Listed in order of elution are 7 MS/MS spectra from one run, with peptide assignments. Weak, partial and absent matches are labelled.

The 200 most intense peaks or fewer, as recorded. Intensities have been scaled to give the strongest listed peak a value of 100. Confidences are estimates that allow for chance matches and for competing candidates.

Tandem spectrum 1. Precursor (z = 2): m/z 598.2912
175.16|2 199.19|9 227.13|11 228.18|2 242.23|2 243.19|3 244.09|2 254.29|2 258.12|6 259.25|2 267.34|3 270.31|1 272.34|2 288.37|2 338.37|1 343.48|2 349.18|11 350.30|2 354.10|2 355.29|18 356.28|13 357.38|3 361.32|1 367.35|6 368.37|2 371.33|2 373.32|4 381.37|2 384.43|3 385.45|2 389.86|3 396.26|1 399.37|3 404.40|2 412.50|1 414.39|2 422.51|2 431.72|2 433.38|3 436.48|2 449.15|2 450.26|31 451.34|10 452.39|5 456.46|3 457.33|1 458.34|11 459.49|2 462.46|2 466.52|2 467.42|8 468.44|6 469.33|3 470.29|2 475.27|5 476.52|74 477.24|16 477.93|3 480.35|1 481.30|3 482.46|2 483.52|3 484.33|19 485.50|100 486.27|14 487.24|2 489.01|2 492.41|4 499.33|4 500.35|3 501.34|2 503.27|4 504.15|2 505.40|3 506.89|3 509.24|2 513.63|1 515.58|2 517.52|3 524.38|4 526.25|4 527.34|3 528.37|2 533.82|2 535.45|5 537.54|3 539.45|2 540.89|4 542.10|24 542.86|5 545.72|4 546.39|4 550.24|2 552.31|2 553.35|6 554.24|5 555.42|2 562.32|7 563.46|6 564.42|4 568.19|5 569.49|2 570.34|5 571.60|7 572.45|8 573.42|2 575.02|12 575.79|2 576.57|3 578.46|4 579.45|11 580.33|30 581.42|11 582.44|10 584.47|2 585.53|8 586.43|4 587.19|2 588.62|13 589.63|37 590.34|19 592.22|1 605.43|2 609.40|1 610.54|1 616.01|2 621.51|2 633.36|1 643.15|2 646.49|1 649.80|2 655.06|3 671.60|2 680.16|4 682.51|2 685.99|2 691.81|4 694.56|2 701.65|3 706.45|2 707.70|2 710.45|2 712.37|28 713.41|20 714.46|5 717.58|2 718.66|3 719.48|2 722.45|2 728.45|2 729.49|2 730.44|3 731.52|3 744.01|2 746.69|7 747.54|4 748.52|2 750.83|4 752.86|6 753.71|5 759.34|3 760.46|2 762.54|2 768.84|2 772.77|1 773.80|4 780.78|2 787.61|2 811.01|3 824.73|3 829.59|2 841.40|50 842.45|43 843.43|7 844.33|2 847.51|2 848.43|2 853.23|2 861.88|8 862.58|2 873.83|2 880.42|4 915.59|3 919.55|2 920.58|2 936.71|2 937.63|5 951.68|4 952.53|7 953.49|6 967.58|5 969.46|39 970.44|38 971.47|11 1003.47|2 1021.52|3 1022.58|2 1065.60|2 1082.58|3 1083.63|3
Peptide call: ILQEDFTC(+71.04)R 90%
Calculated monoisotopic mass: 1194.5703 Da | From protein: Prolow-density lipoprotein receptor-related protein 1 (Lrp1, Q91ZX7) | Organism: Mus musculus | Residues whose order the peaks leave open: D5-F6
Ions assigned: 485.50 y7++, 841.40 y6, 969.46 y7, 589.63 precursor-H2O++, 450.26 y3, 580.33 y4-NH3, 712.37 y5, 542.10 y8++, 484.33 b4, 355.29 b3, 581.42 y4-NH3 M+1, 349.18 y2, 227.13 b2, 451.34 y3 M+1, 199.19 a2, 1021.52 b8, 1082.58 y8, 350.30 y2 M+1, 175.16 y1, 728.45 b6-H2O, 847.51 b7, 1022.58 b8 M+1

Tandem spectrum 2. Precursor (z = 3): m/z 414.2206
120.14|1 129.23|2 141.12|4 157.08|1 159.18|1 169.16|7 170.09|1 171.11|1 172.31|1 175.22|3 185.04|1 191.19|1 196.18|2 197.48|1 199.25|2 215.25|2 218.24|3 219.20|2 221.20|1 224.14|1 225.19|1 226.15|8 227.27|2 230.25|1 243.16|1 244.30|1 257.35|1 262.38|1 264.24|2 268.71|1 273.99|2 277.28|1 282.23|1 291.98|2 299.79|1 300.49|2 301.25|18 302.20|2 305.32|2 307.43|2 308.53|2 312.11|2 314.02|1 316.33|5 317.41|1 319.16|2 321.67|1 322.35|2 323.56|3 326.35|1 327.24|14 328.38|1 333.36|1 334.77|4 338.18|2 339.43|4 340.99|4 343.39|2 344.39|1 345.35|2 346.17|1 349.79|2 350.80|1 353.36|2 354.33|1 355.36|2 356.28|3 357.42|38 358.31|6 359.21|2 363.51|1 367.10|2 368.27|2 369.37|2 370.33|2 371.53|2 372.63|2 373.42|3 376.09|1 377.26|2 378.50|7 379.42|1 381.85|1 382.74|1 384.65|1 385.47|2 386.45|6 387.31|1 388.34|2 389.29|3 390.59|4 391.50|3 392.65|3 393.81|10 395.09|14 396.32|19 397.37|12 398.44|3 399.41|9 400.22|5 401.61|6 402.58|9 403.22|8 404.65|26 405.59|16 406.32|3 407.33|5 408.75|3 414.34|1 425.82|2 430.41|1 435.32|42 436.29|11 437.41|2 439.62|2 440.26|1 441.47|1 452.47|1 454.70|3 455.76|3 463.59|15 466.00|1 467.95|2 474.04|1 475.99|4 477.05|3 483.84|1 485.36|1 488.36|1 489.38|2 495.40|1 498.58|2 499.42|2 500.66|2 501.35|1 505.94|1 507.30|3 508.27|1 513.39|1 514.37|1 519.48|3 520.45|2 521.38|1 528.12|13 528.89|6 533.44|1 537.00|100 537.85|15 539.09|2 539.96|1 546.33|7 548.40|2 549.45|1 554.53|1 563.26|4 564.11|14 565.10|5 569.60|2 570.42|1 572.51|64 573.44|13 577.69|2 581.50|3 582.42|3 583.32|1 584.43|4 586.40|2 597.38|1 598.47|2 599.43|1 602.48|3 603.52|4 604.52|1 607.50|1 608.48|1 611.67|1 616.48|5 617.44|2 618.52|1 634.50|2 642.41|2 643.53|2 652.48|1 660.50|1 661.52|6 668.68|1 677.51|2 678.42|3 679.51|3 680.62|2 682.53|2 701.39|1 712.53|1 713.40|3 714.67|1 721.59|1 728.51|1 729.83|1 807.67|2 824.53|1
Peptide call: PAFTFNKPYR 99%
Calculated monoisotopic mass: 1239.6400 Da | From protein: Teneurin-1 (Tenm1, Q9WTS4) | Organism: Mus musculus | Residues whose order the peaks leave open: T4-N6
Ions assigned: 537.00 y8++, 572.51 y9++, 435.32 y3, 463.59 y7++, 436.29 y3 M+1, 169.16 b2, 316.33 b3, 175.22 y1, 678.42 b6, 338.18 y2

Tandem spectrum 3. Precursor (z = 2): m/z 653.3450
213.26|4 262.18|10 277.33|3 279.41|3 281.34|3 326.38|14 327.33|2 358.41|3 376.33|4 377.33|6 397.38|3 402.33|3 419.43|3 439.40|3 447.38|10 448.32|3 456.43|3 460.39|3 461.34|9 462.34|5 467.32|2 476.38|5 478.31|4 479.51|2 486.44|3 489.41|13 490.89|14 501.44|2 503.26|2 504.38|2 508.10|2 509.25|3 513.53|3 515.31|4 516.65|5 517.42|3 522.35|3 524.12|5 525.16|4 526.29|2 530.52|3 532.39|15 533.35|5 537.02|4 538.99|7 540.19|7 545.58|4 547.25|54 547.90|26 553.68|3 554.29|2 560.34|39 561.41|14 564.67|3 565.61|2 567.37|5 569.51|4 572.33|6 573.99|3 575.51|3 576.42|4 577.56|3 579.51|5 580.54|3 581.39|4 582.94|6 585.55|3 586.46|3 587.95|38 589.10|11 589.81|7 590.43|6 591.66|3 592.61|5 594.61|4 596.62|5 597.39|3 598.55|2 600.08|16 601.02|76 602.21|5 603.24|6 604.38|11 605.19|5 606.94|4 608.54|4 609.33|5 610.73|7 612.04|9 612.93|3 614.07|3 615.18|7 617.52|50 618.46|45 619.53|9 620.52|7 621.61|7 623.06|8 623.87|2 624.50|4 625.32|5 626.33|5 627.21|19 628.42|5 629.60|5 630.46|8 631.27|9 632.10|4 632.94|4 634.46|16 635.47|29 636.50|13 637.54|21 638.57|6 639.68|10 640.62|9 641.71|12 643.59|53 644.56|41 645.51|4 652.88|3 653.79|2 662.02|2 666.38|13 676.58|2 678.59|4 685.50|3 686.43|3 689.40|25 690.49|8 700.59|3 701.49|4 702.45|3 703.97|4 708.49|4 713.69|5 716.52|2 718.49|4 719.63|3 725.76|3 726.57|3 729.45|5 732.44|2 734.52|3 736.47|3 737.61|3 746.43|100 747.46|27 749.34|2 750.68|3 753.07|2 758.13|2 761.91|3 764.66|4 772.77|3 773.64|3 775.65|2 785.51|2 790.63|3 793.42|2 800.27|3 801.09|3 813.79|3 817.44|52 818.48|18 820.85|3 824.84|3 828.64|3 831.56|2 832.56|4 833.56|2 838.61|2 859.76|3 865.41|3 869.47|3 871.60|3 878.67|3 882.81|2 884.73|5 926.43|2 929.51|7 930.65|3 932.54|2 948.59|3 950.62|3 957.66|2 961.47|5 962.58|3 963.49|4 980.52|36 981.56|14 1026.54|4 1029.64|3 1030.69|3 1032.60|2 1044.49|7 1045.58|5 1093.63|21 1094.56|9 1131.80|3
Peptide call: LVIYAGPNTN(+0.98)SR 95%
Calculated monoisotopic mass: 1304.6725 Da | From protein: HECT domain E3 ubiquitin protein ligase 4 (Hectd4, E9Q2E4) | Organism: Mus musculus | Residues whose order the peaks leave open: L1-V2, P7-N8, S11-R12
Ions assigned: 746.43 y7, 547.25 y10++, 817.44 y8, 617.52 b6, 560.34 b5, 980.52 y9, 747.46 y7 M+1, 689.40 y6, 1093.63 y10, 818.48 y8 M+1, 532.39 a5, 561.41 b5 M+1, 490.89 y9++, 326.38 b3, 981.56 y9 M+1, 489.41 b4, 262.18 y2, 461.34 a4, 1094.56 y10 M+1, 690.49 y6 M+1, 377.33 y3, 213.26 b2, 478.31 y4

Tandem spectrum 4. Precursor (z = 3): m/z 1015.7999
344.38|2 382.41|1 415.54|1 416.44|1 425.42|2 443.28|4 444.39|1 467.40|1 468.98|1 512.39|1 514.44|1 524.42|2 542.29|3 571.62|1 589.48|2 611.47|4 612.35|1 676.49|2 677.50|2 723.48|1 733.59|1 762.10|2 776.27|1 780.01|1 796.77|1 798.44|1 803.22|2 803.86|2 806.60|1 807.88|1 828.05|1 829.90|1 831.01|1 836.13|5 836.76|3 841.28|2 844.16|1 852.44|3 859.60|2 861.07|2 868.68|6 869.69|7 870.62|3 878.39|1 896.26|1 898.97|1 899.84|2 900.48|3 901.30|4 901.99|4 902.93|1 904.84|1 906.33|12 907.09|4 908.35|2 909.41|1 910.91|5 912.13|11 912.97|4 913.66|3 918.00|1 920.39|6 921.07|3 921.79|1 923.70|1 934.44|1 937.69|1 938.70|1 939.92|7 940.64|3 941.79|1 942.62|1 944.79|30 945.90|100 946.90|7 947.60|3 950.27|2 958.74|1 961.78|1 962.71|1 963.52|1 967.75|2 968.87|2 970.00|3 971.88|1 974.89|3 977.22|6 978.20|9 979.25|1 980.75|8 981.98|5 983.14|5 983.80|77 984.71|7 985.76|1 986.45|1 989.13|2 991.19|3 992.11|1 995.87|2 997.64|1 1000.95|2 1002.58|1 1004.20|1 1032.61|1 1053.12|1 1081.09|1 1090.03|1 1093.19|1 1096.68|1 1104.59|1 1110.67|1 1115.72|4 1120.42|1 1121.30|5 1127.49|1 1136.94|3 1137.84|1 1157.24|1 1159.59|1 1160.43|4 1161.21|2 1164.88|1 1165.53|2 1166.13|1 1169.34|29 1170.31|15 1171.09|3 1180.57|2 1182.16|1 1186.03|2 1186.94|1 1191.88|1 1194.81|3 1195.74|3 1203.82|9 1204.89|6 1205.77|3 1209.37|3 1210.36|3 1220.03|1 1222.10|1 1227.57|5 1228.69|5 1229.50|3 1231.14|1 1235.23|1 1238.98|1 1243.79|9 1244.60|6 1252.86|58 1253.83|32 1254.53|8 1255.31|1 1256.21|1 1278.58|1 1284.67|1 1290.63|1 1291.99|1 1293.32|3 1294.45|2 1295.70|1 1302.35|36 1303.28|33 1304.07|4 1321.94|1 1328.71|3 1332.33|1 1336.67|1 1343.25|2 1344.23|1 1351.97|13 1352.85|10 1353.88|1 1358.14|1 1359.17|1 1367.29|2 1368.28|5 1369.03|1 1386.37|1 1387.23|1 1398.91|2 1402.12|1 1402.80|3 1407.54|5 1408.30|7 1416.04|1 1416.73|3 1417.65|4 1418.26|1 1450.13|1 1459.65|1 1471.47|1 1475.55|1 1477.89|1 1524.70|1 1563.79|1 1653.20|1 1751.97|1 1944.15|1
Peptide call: unassigned

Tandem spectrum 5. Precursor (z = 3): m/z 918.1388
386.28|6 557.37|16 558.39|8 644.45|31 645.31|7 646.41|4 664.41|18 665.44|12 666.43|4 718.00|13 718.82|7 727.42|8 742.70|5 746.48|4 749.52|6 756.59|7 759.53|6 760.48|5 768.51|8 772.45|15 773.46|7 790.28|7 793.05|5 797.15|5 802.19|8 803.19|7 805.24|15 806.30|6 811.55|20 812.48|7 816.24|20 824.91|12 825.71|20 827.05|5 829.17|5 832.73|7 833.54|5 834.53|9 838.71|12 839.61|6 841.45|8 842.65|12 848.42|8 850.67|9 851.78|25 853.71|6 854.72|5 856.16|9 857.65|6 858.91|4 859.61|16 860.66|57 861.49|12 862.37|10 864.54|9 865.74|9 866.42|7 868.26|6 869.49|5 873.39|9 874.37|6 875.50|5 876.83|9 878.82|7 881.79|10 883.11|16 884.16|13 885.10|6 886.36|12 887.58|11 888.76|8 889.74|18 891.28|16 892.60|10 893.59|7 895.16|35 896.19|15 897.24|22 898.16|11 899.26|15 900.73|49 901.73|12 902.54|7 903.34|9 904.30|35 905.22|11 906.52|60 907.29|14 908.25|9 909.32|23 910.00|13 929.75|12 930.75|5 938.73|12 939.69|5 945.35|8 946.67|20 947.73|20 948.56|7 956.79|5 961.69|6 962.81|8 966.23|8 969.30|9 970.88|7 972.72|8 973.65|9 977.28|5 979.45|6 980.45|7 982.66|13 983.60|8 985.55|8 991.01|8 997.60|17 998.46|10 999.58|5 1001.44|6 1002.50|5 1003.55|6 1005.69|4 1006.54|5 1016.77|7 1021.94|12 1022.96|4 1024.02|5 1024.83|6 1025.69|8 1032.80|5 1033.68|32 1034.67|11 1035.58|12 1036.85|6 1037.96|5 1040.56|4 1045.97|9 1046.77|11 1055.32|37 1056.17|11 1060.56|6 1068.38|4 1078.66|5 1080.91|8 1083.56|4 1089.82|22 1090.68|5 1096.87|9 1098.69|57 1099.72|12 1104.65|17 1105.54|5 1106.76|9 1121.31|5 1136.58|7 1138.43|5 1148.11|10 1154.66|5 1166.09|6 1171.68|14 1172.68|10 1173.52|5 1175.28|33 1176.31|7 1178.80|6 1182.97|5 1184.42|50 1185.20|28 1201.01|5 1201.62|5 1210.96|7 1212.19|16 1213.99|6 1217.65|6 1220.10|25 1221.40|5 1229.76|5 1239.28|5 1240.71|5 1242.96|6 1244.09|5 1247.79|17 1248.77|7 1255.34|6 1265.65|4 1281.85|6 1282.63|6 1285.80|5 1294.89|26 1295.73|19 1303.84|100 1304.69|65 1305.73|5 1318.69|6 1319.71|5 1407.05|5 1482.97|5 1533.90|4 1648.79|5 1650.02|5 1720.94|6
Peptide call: N(+0.98)AQAPLSLTESHLATLASSSQSPEAIK 45%; alternatively NAQ(+0.98)APLSLTESHLATLASSSQSPEAIK 10%
Ions assigned for the leading candidate: 1303.84 b26++, 860.66 b17++, 1098.69 b22++, 1184.42 y23++, 1055.32 b21++, 904.30 b18++, 895.16 b18-H2O++, 1175.28 y23-H2O++, 1033.68 y10, 644.45 y6, 1220.10 y24++, 1089.82 b22-H2O++, 947.73 b19++, 946.67 y9, 1104.65 y11, 557.37 y5, 859.61 y8, 772.45 y7, 718.00 b14++, 1035.58 y20++, 824.91 b16++, 1034.67 y10 M+1, 768.51 b15++ or a8, 773.46 y7 M+1, 645.31 y6 M+1, 386.28 b4, 1217.65 y12, 1318.69 y13, 1105.54 y11 M+1, 1319.71 y13 M+1

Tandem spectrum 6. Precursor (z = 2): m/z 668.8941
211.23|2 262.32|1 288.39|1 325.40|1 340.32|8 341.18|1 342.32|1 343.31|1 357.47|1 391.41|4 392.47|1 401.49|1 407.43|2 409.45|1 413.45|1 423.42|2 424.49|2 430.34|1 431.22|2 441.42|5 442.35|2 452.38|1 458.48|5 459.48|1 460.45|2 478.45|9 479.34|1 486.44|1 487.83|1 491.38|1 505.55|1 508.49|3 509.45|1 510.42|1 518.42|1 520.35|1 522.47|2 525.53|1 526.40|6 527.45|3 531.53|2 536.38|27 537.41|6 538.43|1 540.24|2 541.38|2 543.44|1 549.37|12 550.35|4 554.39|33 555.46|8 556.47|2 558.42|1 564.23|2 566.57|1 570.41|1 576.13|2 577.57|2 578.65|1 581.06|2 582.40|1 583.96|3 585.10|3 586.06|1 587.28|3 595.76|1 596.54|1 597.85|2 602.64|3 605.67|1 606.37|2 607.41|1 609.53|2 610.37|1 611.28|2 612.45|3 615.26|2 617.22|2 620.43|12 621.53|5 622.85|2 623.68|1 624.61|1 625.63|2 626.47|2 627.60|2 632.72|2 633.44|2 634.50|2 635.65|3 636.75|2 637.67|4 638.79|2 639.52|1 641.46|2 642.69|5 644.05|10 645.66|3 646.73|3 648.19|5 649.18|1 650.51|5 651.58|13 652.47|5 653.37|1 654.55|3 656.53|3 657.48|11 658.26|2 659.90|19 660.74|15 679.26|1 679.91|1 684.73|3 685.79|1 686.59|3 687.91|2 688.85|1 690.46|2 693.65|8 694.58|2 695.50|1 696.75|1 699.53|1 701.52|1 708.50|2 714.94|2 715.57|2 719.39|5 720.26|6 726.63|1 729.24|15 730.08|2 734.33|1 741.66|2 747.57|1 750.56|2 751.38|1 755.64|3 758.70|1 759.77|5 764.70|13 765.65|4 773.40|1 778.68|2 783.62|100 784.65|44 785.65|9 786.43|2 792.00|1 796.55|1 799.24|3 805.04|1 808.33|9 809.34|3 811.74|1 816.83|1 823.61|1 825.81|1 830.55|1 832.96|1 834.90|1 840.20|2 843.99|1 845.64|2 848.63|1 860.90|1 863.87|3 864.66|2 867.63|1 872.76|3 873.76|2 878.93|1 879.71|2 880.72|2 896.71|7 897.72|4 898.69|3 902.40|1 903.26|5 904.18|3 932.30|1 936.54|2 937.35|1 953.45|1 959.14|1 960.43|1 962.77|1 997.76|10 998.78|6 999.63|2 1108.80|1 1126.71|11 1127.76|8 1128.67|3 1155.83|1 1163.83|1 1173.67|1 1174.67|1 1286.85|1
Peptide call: PLETLPVEGLIR 99%
Calculated monoisotopic mass: 1335.7762 Da | From protein: Cytoplasmic dynein 1 heavy chain 1 (Dync1h1, Q9JHU4) | Organism: Mus musculus | Residues whose order the peaks leave open: V7-E8, G9-R12
Ions assigned: 783.62 y7, 784.65 y7 M+1, 554.39 b5, 536.38 b5-H2O, 659.90 precursor-H2O++, 651.58 b6, 620.43 y11++, 1126.71 y10, 997.76 y9, 555.46 b5 M+1, 1127.76 y10 M+1, 340.32 b3, 896.71 y8, 526.40 a5, 998.78 y9 M+1, 537.41 b5-H2O M+1, 458.48 y4, 652.47 b6 M+1, 897.72 y8 M+1, 686.59 y6, 211.23 b2, 423.42 b4-H2O, 459.48 y4 M+1

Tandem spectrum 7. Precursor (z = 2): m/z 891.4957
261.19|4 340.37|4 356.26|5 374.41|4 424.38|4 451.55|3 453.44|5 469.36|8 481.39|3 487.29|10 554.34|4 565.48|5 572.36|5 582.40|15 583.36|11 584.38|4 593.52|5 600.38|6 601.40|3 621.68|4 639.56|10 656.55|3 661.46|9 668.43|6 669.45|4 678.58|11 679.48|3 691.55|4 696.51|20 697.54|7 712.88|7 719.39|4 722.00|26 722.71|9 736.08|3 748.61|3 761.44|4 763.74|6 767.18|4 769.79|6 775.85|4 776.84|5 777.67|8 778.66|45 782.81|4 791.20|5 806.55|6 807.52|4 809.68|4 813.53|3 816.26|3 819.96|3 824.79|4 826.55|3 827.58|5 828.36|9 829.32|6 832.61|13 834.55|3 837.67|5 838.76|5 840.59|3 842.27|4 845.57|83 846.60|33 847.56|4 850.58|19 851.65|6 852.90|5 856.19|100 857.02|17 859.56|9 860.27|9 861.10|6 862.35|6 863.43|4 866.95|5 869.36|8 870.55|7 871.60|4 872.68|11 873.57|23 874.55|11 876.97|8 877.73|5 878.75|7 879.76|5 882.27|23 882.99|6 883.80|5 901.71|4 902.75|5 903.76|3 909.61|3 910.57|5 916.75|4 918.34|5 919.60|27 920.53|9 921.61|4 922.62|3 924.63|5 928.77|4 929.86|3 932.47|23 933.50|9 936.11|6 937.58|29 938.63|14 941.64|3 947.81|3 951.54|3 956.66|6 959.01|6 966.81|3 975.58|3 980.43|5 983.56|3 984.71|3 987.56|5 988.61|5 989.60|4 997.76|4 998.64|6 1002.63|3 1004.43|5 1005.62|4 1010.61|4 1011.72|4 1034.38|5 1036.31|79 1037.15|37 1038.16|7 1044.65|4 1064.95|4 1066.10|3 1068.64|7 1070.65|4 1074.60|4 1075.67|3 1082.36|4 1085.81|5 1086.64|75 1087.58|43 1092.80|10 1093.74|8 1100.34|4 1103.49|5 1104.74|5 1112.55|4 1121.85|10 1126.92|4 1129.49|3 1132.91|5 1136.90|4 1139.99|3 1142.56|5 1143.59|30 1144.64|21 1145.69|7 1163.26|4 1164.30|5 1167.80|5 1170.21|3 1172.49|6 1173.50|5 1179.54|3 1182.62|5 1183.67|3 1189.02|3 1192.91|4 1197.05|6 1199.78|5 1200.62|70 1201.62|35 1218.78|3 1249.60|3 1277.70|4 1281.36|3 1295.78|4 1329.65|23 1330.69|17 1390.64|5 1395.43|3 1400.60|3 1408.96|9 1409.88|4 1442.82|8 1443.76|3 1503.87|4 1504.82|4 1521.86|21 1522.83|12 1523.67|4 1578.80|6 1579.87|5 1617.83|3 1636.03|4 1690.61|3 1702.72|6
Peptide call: LLLLEGGPGSPSC(+71.04)LLGGK 90%
Calculated monoisotopic mass: 1780.9757 Da | From protein: HECT domain E3 ubiquitin protein ligase 4 (Hectd4, E9Q2E4) | Organism: Mus musculus | Residues whose order the peaks leave open: P8-G9, P11-S12, G17-K18
Ions assigned: 845.57 y8, 1086.64 y11, 1200.62 y13, 778.66 y16++, 1087.58 y11 M+1, 1201.62 y13 M+1, 846.60 y8 M+1, 1143.59 y12, 937.58 b10, 919.60 b10-H2O, 722.00 y15++, 882.27 precursor-H2O++, 1329.65 y14, 932.47 y9, 1521.86 b15, 1144.64 y12 M+1, 696.51 b7, 850.58 b9, 1330.69 y14 M+1, 582.40 b5, 938.63 b10 M+1, 1522.83 b15 M+1, 678.58 b7-H2O, 487.29 y5, 639.56 b6, 661.46 y6, 920.53 b10-H2O M+1, 933.50 y9 M+1, 828.36 y8-NH3, 1442.82 y15, 469.36 y5-H2O, 697.54 b7 M+1, 1578.80 b16, 851.65 b9 M+1, 668.43 a7, 356.26 y4-H2O, 1579.87 b16 M+1, 453.44 b4, 1182.62 y13-H2O, 261.19 y3, 1503.87 b15-H2O, 1277.70 b13-H2O, 340.37 b3, 1295.78 b13, 1504.82 b15-H2O M+1, 679.48 b7-H2O M+1, 1443.76 y15 M+1

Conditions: The sample was prepared from Mus musculus. Tissue protein extracts separated by SDS-PAGE (65 µg), gel slices digested in-gel with trypsin; phosphopeptides enriched by SCX fractionation and IMAC; LC-MS/MS on LTQ-Velos-Orbitrap. Enzymatic digestion was performed using trypsin. Ion dissociation was performed by CID. Low-resolution MS/MS; allow 0.5 m/z on fragment masses.